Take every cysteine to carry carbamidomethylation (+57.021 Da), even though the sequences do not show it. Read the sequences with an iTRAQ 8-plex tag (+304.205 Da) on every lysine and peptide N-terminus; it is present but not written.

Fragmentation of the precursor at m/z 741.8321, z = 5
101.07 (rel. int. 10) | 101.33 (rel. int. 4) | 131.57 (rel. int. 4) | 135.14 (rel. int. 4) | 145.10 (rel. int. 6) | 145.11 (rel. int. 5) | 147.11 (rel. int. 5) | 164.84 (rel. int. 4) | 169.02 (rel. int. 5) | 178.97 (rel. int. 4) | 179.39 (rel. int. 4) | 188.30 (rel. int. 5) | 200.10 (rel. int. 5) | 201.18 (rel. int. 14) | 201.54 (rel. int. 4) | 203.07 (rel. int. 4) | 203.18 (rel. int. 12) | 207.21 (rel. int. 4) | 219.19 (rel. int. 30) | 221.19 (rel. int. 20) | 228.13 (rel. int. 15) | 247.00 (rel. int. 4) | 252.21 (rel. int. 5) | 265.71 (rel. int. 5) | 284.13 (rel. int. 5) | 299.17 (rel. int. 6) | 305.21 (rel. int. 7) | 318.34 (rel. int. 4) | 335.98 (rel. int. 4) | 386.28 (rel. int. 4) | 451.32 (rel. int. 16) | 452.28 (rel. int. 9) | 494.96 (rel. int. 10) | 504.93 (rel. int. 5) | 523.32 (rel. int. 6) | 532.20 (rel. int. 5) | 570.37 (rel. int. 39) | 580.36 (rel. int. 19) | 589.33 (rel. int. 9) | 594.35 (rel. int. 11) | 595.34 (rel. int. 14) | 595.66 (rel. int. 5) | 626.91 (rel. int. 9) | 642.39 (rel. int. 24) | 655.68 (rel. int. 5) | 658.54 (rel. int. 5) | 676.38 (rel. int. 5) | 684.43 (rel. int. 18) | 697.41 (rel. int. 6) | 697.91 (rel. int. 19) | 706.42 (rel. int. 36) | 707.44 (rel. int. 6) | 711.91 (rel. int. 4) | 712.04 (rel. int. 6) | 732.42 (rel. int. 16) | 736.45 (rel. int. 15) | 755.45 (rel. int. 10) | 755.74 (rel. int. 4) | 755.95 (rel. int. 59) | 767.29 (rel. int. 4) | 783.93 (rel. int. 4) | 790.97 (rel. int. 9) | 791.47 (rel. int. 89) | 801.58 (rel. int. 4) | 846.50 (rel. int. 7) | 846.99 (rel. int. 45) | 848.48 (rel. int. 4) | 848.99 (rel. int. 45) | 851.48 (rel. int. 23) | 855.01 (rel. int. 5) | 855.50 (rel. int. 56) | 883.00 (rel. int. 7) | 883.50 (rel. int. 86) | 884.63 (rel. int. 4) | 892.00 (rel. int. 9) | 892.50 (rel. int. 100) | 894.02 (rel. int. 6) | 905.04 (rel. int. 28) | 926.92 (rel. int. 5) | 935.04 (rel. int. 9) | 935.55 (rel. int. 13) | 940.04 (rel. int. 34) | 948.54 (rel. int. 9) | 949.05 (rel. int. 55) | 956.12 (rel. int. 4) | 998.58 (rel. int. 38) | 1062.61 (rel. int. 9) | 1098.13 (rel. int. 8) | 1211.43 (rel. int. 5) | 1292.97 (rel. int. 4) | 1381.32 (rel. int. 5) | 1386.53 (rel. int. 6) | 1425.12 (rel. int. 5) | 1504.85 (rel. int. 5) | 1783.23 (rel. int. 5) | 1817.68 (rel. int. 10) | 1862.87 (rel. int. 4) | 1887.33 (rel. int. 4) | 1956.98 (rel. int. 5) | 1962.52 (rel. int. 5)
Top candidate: FAALKLDDVDSIVQAVQKDGVEK (0.99)
Mods: only the fixed ones
Chemical formula: C138[13C]28H278N40[15N]4O49
Monoisotopic mass: 3704.1435 Da
Error: -5.2 ppm
Matched intensity: 70%
Stretches of unproven order: D8-V9, G20-V21
Peaks accounted for: 451.32 y1, 580.36 y2, 736.45 y4, 851.48 y5, 642.39 y6 2+, 706.42 y7 2+, 755.95 y8 2+, 855.50 y10 2+, 905.04 y11 2+, 452.28 b1, 523.32 b2, 594.35 b3, 707.44 b4, 570.37 b5 2+, 626.91 b6 2+, 684.43 b7 2+, 791.47 b9 2+, 848.99 b10 2+, 892.50 b11 2+, 949.05 b12 2+, 998.58 b13 2+, 1062.61 b14 2+, 1098.13 b15 2+, 697.41 y7-H2O 2+, 697.91 y7-NH3 2+, 846.50 y10-H2O 2+, 846.99 y10-NH3 2+, 883.50 b11-H2O 2+, 940.04 b12-H2O 2+, 1504.85 b20-H2O 2+, 200.10 QA internal, 203.07 DS internal, 228.13 VQ internal, 299.17 VQA internal, 101.07 immonium Q, 305.21 tag ion

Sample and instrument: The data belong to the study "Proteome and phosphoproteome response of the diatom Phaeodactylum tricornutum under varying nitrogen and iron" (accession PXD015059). Species sampled: Phaeodactylum tricornutum. MS instrument: LTQ Orbitrap Velos.